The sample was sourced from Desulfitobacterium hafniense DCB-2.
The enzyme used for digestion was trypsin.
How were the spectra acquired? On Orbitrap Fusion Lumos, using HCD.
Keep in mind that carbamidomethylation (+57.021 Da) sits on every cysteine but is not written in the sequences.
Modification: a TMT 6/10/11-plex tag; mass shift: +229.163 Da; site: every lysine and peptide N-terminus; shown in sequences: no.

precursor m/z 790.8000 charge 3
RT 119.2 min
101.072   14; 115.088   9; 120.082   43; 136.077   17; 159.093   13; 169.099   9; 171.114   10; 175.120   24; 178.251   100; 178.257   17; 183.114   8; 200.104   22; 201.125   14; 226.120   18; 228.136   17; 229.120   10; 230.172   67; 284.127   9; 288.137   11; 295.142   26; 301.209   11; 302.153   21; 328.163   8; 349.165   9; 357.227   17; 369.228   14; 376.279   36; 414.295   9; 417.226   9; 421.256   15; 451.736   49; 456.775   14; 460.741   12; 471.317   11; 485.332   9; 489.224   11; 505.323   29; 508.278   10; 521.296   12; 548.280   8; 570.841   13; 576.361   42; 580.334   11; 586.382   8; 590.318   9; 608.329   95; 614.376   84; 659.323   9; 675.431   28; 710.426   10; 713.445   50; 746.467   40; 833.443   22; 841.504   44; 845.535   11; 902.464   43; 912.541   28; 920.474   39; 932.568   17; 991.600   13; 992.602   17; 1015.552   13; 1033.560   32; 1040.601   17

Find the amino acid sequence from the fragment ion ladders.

The precursor has m/z 790.8000 and charge 3+, which gives a neutral mass of 2369.378 Da.

The y ladder begins at 19.018 (water plus a proton) and is read from the C-terminus:
y1 376.279: +357.261 = K(+229.16)
y2 505.323: +129.044 = E
y3 576.361: +71.038 = A
y4 675.431: +99.070 = V
y5 746.467: +71.036 = A
y6 845.535: +99.068 = V
y7 932.568: +87.033 = S
Beyond the last y ion, up to the whole peptide (MH+): 1437.82 = a gap that this step does not resolve

b series (read from the N-terminus; start 1.007, a proton):
b1 301.209: +300.202 = A with the terminal +229.16
b2 414.295: +113.086 = L/I
b3 485.332: +71.037 = A
b4 614.376: +129.044 = a mass that would fit E
b5 713.445: +99.069 = V
b6 841.504: +128.059 = Q
b7 912.541: +71.037 = A
b8 1040.601: +128.060 = Q

b 1040.601 plus y 932.568 differs from the neutral mass plus two protons by 398.22 = a gap that this step does not resolve

Partial sequence: ALA(129.044 Da)VQAQ(398.22 Da)SVAVAEK. Leu and Ile weigh the same, so both are written L.

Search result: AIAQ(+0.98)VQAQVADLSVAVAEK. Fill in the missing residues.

129.044 Da is Q(+0.98), whose residues add up to 129.043.
398.22 Da is VADL, whose residues add up to 398.217.
Calculated mass 2369.357 Da; observed 2369.378 Da.

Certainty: 0.99
Interpreted peaks:
614.376 → b4
230.172 → cleaved tag
713.445 → b5
841.504 → b6
576.361 → y3
746.467 → y5
376.279 → y1
505.323 → y2
675.431 → y4
912.541 → b7
1040.601 → b8
932.568 → y7
101.072 → Imm-Q
845.535 → y6
301.209 → b1
414.295 → b2
485.332 → b3
586.382 → a4
328.163 → int QAQ